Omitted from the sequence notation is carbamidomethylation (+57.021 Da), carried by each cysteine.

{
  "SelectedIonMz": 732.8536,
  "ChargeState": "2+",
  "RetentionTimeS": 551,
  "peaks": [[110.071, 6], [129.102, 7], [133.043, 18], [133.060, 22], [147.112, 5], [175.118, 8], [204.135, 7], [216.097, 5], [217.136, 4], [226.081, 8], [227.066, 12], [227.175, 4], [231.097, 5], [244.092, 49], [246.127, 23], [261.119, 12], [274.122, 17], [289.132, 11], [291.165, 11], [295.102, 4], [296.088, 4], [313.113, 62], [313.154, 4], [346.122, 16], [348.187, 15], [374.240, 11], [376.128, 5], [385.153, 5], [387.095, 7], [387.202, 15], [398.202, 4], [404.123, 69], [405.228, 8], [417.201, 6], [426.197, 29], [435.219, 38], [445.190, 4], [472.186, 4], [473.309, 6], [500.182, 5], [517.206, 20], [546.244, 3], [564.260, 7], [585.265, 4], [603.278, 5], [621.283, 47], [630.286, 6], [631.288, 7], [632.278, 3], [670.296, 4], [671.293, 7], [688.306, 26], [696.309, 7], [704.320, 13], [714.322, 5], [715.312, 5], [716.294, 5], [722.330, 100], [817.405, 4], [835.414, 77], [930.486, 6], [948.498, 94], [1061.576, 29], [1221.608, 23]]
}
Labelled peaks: 147.112 y1+, 204.135 y2+, 291.165 y3+, 348.187 y4+, 435.219 y5+, 564.260 y6+, 621.283 y7+, 722.330 y8+, 835.414 y9+, 948.498 y10+, 1061.576 y11+, 1221.608 y12+, 244.092 b2+, 404.123 b3+, 517.206 b4+, 630.286 b5+, 129.102 y1-H2O+, 603.278 y7-H2O+, 704.320 y8-H2O+, 817.405 y9-H2O+, 930.486 y10-H2O+, 226.081 b2-H2O+, 227.066 b2-NH3+, 387.095 b3-NH3+, 500.182 b4-NH3+, 216.097 a2+, 376.128 a3+, 227.175 IL internal, 246.127 CI-CO internal, 274.122 CI internal, 387.202 CIL internal, 133.043 imm(C(cam))
Call: DQCILITGESGSGK (0.99)
Chemical formula: C59H101N17O24S
Theoretical neutral mass: 1463.6926 Da
Mass error: +0.0 ppm
Explained intensity: 71%
Order not fixed by the main ion series: D1-Q2

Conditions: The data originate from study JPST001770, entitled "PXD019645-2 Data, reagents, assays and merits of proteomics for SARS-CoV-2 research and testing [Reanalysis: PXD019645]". Digested with trypsin. Acquired on Orbitrap Fusion Lumos.